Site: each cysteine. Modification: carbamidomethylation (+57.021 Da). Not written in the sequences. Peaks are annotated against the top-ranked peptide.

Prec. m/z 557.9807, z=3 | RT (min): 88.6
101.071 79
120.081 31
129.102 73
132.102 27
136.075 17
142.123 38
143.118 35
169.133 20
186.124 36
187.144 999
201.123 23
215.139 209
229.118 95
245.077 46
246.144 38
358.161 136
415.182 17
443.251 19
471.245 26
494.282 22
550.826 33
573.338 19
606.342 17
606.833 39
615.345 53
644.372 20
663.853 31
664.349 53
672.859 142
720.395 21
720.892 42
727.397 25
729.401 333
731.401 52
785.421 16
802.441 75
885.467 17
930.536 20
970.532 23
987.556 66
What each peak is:
y1+ +L	132.102
y2+ +N	246.144
y5+ +KAQ	573.338
y6+ +A	644.372
y7+ +S	731.401
y8+ +A	802.441
y9+ +K	930.536
y10+ +G	987.556
y10++	494.282
y11++ +L	550.826
y12++ +E	615.345
y13++ +D	672.859
y14++ +I	729.401
b2+ +TI	215.139
b4+ +ID	443.251
y2-NH3+	229.118
y8-NH3+	785.421
y10-NH3+	970.532
y12-H2O++	606.342
y12-NH3++	606.833
y13-H2O++	663.853
y13-NH3++	664.349
y14-H2O++	720.395
y14-NH3++	720.892
a2+	187.144
GK internal	186.124
DE internal	245.077
IDE internal	358.161
DELG internal	415.182
IIDE internal	471.245
imm. Q	101.071
Call: TIIDELGKASAKAQNL, near certain, 99%
Formula: C72H126N20O25 | Theoretical neutral mass: 1670.9203 Da | Cleavages seen: 12 of 15 | Protein: Alpha-tubulin N-acetyltransferase 1 (ATAT1, Q5SQI0) | Residues: 45-60 | Precursor neutral mass: 1670.920 Da | Cleavage: one end was not made by the enzyme

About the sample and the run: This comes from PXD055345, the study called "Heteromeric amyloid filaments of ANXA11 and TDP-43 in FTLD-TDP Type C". organism=Homo sapiens. Sarkosyl-insoluble filaments were extracted from cortex of individuals with FTLD-TDP Type C and analysed by chymotryptic peptide mass spectrometry. The aim was to identify the proteins that make up the filaments, including ANXA11 together with TDP-43. Runs are STAGE-tip peptide fractions from two individuals. Sample details: material: prefrontal cortex, sarkosyl-insoluble filament extract; clinical group: FTLD-TDP type C; extract: sarkosyl-insoluble, chymotrypsin digest; fraction: 1. The digesting enzyme was chymotrypsin. Precursors were fragmented using HCD; instrument: Q Exactive Plus.